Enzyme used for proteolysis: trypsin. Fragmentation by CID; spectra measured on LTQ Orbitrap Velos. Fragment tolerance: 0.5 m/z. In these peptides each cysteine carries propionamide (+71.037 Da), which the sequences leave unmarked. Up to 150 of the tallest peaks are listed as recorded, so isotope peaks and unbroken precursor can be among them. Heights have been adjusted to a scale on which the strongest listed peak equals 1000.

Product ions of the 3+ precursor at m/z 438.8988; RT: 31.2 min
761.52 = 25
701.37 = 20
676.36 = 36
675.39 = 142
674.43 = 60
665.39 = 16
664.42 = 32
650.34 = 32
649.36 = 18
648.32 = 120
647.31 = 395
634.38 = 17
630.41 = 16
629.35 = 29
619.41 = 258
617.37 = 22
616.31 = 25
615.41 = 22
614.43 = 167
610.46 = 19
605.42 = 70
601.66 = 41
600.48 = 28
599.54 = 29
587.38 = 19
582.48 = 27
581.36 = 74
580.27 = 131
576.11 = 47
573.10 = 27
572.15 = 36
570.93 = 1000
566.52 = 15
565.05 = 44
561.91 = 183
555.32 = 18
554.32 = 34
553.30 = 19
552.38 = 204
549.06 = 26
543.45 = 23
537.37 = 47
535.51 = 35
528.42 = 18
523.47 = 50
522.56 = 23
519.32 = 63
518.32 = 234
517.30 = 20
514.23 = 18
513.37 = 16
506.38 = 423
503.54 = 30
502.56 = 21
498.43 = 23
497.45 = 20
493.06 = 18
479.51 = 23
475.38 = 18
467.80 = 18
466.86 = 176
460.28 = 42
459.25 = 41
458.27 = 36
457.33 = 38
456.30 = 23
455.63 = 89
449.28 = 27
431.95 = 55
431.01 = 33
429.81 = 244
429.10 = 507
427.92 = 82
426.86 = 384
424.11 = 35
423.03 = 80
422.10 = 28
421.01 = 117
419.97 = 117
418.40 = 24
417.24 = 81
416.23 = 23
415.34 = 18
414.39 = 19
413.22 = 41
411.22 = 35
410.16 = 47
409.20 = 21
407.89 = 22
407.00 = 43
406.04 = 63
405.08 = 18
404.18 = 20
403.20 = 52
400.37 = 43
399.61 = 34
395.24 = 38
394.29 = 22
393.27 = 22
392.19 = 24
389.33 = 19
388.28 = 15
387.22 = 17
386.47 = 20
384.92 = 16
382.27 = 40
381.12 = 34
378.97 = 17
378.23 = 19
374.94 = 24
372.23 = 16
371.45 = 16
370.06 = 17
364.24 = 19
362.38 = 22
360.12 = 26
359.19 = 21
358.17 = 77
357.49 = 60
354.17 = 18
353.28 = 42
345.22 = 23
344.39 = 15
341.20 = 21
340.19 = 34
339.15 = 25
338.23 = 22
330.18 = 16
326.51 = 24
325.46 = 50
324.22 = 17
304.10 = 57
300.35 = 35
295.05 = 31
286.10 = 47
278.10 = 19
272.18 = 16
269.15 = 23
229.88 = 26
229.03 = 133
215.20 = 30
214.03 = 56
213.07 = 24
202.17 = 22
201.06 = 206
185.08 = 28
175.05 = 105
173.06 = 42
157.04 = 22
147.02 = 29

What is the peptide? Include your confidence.
SSETFILHQPR
Certainty: high

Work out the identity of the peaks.
  175.05 y1 or b2
  304.10 b3
  455.63 y7++
  506.38 y8++
  537.37 y4
  552.38 b5
  553.30 b5 M+1
  561.91 b10-H2O++ or y9-H2O++
  570.93 y9++ or b10++
  614.43 y10++
  647.31 b6-H2O
  648.32 b6-H2O M+1
  650.34 y5